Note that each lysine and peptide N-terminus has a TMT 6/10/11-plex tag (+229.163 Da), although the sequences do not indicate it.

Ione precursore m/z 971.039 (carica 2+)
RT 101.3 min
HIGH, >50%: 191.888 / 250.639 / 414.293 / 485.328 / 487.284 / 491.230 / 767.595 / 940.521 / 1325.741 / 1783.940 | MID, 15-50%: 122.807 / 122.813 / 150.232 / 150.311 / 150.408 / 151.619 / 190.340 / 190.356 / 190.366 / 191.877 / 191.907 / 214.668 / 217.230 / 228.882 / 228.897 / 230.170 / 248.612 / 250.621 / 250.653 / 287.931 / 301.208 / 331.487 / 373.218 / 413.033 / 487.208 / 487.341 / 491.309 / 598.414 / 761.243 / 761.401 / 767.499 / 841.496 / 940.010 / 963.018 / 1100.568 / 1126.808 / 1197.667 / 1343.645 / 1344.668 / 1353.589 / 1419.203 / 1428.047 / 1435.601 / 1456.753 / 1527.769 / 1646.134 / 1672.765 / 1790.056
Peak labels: 373.22: y3 +PTR, 1100.57: y10, 1343.65: y12 +QD, 1456.75: y13 +L, 1527.77: y14 +A, 301.21: b1 +A, 414.29: b2 +L, 485.33: b3 +A, 598.41: b4 +L, 841.50: b6 +QD, 1197.67: b9 +NLE, 230.17: whole tag
Plausible peptides:
- ALALQDNLESQGVPTR | probable
Formula: C80[13C]4H142N23[15N]O28
Intensity explained: 22%
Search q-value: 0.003
Source protein: Uridylate kinase (pyrH, A0A0E3CRF6)
Species: Lacticaseibacillus rhamnosus
Measured neutral mass: 1940.063 Da
Peptide ends: one end was not made by the enzyme
Order not fixed by the main ion series: Q5-D6, N7-E9, S10-V13, P14-R16

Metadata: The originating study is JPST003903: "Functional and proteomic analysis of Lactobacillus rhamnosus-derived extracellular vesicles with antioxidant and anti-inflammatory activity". Sample species: Lacticaseibacillus rhamnosus. Experimental condition: strain: BS-Pro-8 (KCTC 15876BP); material: bacterial vesicles (extracellular vesicles and cell-derived vesicles, pooled); method: TMT 6-plex, nano-LC C18, Orbitrap Exploris 480; tmt channels: extracellular vesicles and cell-derived vesicles. The protease used was trypsin. How were the ions fragmented? By HCD.